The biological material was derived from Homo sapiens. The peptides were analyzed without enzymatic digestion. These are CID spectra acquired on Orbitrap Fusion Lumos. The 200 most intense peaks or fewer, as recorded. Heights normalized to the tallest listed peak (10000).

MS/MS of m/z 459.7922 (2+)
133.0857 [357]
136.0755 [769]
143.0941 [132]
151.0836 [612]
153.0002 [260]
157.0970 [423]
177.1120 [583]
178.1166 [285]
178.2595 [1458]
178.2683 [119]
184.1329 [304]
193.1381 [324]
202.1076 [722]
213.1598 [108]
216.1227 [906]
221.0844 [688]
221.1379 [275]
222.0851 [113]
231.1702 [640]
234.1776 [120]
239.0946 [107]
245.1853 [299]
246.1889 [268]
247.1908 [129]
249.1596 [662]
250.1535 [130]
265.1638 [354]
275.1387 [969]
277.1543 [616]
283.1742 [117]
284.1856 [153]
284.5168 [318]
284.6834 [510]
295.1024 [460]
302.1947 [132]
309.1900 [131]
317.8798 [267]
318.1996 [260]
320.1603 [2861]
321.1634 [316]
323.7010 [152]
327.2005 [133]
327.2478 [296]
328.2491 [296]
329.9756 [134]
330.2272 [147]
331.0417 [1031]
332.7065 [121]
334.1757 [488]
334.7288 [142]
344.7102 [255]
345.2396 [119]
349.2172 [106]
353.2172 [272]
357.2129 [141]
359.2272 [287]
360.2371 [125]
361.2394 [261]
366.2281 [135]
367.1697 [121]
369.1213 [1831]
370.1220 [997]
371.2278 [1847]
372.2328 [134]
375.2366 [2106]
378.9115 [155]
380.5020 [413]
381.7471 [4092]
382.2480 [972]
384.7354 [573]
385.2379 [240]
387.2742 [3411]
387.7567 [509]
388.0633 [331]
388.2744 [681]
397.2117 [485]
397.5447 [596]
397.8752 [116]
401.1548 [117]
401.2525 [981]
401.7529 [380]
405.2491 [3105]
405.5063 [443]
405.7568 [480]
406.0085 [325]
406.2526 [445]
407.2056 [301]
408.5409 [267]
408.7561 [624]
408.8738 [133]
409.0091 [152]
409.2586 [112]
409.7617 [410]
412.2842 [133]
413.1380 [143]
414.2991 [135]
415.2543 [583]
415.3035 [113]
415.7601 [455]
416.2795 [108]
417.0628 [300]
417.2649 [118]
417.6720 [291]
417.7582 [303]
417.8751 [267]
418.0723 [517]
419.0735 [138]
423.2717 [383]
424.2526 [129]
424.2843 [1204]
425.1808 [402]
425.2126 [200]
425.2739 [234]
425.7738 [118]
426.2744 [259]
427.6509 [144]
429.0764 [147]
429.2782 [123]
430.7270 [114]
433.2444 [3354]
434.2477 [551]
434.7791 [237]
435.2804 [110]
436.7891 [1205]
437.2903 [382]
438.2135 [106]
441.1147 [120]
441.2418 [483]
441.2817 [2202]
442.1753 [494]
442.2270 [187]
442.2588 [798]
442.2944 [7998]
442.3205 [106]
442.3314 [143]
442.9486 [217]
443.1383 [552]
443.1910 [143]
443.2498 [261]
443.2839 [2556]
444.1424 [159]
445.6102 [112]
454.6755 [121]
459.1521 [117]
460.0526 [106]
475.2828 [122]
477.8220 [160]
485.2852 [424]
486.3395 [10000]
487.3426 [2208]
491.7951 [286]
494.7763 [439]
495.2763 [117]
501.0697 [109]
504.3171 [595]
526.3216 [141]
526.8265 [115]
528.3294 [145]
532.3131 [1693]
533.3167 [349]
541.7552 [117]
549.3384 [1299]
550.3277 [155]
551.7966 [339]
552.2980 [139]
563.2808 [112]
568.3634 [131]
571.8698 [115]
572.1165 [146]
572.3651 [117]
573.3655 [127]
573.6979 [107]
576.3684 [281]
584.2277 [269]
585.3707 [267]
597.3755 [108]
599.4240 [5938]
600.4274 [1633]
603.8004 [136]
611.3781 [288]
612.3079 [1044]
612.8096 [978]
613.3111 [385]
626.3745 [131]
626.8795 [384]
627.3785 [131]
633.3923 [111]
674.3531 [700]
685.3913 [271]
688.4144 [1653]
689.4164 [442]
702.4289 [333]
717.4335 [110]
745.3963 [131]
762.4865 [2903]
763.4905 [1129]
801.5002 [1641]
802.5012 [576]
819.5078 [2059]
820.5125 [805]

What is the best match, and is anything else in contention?
- VGYLVRLV [almost certain]

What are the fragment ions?
136.08 [imm. Y]; 157.10 [b2]; 213.16 [y2-H2O]; 231.17 [y2]; 249.16 [int. YL-CO]; 277.15 [int. YL]; 320.16 [b3]; 321.16 [b3 isotope]; 334.18 [int. GYL]; 344.71 [b6++]; 381.75 [y6++]; 382.25 [y6++ isotope]; 387.27 [y3]; 388.27 [y3 isotope]; 401.25 [b7++]; 401.75 [b7++ isotope]; 405.25 [a4]; 433.24 [b4]; 434.25 [b4 isotope]; 486.34 [y4]; 487.34 [y4 isotope]; 504.32 [a5]; 532.31 [b5]; 533.32 [b5 isotope]; 599.42 [y5]; 600.43 [y5 isotope]; 688.41 [b6]; 689.42 [b6 isotope]; 762.49 [y6]; 763.49 [y6 isotope]; 801.50 [b7]; 802.50 [b7 isotope]; 819.51 [y7]; 820.51 [y7 isotope]

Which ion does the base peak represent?
m/z 486.3395 is due to y4, that is, the last 4 residues (VRLV), charge 1+.

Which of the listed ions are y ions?
y2, y3, y4, y5, y6 and y7.